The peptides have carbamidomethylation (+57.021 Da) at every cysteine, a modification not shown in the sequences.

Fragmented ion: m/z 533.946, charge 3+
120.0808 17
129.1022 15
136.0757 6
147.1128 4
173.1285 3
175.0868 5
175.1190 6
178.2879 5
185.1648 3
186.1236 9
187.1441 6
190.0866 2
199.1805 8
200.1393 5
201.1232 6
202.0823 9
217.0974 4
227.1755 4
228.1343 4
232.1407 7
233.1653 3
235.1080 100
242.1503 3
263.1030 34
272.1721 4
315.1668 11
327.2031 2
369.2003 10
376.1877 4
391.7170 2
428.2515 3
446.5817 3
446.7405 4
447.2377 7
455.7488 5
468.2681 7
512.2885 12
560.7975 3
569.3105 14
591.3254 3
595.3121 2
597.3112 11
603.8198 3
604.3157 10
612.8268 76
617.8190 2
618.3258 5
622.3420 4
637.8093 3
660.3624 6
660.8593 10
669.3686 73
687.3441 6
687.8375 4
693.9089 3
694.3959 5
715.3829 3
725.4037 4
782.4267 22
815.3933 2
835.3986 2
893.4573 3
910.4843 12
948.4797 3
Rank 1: DFLSNLQGKEVHGR
Probability: 99%
Modifications: none | Chemical formula: C69H110N22O22 | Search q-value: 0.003 | From protein: Tudor domain-containing protein 6 (Tdrd6, P61407) | Location: 156-169 | Specificity: one end was not made by the enzyme | Order taken from the database: D1-F2
Peak labels: 120.0808 (immonium F) | 173.1285 (int(LS-CO)) | 175.1190 (y1) | 186.1236 (int(GK)) | 200.1393 (int(NL-CO)) | 201.1232 (int(LS)) | 202.0823 (int(SN)) | 228.1343 (int(NL)) | 232.1407 (y2) | 235.1080 (a2) | 242.1503 (int(LQ)) | 263.1030 (b2) | 315.1668 (int(LSN)) | 369.2003 (y3) | 376.1877 (b3) | 391.7170 (y7^2) | 428.2515 (int(LSNL)) | 446.5817 (y12^3) | 446.7405 (y8-H2O^2) | 447.2377 (y8-NH3^2) | 455.7488 (y8^2) | 468.2681 (y4) | 512.2885 (y9^2) | 560.7975 (y10-NH3^2) | 569.3105 (y10^2) | 597.3112 (y5) | 603.8198 (y11-H2O^2) | 604.3157 (y11-NH3^2) | 612.8268 (y11^2) | 660.3624 (y12-H2O^2) | 660.8593 (y12-NH3^2) | 669.3686 (y12^2) | 725.4037 (y6) | 782.4267 (y7) | 893.4573 (y8-NH3) | 910.4843 (y8)

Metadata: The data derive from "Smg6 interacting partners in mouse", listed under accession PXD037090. Organism: Mus musculus. Experimental condition: material: chromatoid body from testis; genotype: control (Smg6 floxed, Ngn3-Cre negative); extract: DDX4 immunoprecipitation (chromatoid body isolation). Enzyme: trypsin. Acquisition: HCD on LTQ Orbitrap Elite.